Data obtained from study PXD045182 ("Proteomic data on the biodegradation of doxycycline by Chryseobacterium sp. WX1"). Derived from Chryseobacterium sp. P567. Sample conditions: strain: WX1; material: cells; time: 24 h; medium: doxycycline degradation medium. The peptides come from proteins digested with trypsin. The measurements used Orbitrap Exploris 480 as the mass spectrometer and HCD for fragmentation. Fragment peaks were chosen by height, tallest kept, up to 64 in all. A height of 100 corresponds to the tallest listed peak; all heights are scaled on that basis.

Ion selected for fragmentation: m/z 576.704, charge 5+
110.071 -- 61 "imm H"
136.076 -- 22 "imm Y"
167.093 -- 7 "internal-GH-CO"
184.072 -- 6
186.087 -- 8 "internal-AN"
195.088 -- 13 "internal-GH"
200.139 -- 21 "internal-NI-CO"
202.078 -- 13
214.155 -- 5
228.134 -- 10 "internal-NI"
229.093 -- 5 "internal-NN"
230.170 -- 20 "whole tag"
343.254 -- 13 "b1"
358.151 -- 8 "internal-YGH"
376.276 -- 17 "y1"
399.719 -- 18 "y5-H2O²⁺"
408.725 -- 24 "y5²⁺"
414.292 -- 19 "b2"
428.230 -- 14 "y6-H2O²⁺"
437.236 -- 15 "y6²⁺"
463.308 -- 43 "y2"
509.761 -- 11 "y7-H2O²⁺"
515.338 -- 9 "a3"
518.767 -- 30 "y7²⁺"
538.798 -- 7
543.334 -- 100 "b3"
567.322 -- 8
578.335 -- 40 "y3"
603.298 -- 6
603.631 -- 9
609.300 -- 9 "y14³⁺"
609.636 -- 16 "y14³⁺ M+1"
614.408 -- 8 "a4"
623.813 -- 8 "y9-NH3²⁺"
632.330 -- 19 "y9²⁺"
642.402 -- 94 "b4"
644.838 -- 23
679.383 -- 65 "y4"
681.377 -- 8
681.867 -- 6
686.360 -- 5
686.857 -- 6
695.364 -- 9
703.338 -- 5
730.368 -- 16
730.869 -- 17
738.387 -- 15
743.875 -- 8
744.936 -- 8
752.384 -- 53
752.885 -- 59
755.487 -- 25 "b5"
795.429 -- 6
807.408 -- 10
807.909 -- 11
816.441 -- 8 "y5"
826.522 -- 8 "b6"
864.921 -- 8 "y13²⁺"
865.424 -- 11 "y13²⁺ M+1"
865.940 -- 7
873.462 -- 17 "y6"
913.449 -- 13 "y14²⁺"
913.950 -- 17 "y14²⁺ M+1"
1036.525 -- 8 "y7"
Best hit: (+229.16)-LAEVLANNPDTNINIYGHTDSK(+229.16) with a sodium ion in place of a proton (+21.982 Da); the site is not settled, probability 90%
Source protein: OmpA family protein (EU348_16820, A0A411DQU0); Protein positions: 133-154; Measured neutral mass: 2878.484 Da